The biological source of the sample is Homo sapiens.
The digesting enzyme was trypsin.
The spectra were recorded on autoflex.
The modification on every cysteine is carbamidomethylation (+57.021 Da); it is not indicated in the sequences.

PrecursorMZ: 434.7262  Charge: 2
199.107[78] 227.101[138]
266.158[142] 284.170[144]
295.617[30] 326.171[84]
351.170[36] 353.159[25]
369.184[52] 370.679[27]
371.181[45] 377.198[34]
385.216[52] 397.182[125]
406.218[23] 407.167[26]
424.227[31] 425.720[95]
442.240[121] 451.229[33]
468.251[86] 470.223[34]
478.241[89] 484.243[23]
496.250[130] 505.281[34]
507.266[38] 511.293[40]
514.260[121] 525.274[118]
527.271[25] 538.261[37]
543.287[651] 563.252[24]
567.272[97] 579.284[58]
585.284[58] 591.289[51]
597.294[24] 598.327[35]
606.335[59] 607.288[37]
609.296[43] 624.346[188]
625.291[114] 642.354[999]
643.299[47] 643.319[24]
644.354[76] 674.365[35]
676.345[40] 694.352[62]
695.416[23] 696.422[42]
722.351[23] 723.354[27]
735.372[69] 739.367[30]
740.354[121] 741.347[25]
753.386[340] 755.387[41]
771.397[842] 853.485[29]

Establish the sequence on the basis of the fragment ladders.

Precursor m/z 434.7262, charge 2+, neutral mass 867.438 Da.

The y-ion series, read from the C-terminus, with a start of 19.018 (water plus a proton):
y2 284.170: +265.152 = tentatively H + K, order unknown
y3 385.216: +101.046 = T
y4 442.240: +57.024 = G
y5 543.287: +101.047 = T
y6 642.354: +99.067 = V
y7 771.397: +129.043 = E
Last y ion to whole peptide (MH+): 97.05 = P

b fragments, read from the N-terminus, starting with one proton (1.007):
b2 227.101: +226.094 = tentatively E + P, order unknown
b3 326.171: +99.070 = V
b5 484.243: +158.072 = tentatively A + S, or G + T, order unknown
b6 585.284: +101.041 = T
b7 722.351: +137.067 = H
Gap from the last b ion to MH+ - H2O: 128.08 = K

Result: PEVTGTHK, 867.445 Da (calculated).

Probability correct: 99%
Peak identities: 199.107 (a2); 227.101 (b2); 266.158 (y2-H2O); 284.170 (y2); 326.171 (b3); 377.198 (y7-H2O^2+); 385.216 (y3); 397.182 (internal TGTH); 424.227 (y4-H2O); 425.720 (prec-H2O^2+); 442.240 (y4); 484.243 (b5); 525.274 (y5-H2O); 543.287 (y5); 567.272 (b6-H2O); 585.284 (b6); 624.346 (y6-H2O); 642.354 (y6); 694.352 (a7); 722.351 (b7); 753.386 (y7-H2O); 771.397 (y7)